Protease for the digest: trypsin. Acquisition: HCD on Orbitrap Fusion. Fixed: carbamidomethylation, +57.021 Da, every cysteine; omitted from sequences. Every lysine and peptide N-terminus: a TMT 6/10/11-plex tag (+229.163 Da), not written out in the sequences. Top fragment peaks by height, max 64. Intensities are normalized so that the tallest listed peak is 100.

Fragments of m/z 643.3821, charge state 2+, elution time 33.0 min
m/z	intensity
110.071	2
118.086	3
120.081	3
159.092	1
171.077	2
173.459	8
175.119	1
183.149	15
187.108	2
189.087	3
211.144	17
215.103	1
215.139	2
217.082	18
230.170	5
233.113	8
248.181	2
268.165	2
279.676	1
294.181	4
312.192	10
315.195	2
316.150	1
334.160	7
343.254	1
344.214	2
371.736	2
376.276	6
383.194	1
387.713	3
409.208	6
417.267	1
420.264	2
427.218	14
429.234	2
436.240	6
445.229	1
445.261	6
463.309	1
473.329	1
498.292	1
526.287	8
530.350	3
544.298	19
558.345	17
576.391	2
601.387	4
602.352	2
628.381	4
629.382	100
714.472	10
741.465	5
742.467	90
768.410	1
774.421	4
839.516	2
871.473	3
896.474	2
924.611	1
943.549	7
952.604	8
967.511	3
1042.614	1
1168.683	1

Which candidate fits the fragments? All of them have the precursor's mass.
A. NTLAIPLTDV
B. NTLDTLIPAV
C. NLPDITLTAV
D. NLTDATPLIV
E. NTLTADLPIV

Option A: NTLAIPLTDV. The b and y ions that match come to 12 for A, 6 for B, 3 for C, 4 for D and 5 for E.

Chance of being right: 99%
Peak labels: 118.09 = y1, 183.15 = internal IP-CO, 189.09 = internal TD-CO, 211.14 = internal IP, 215.10 = y2-H2O, 215.14 = internal TL, 217.08 = internal TD, 230.17 = whole tag, 233.11 = y2, 294.18 = internal PLT-H2O, 312.19 = internal PLT, 316.15 = y3-H2O, 334.16 = y3, 344.21 = b1, 417.27 = a2, 427.22 = internal PLTD, 429.23 = y4-H2O, 445.26 = b2, 526.29 = y5-H2O, 530.35 = a3, 544.30 = y5, 558.35 = b3, 601.39 = a4, 629.38 = b4, 714.47 = a5, 742.47 = b5, 839.52 = b6, 924.61 = a7, 952.60 = b7, 1168.68 = b9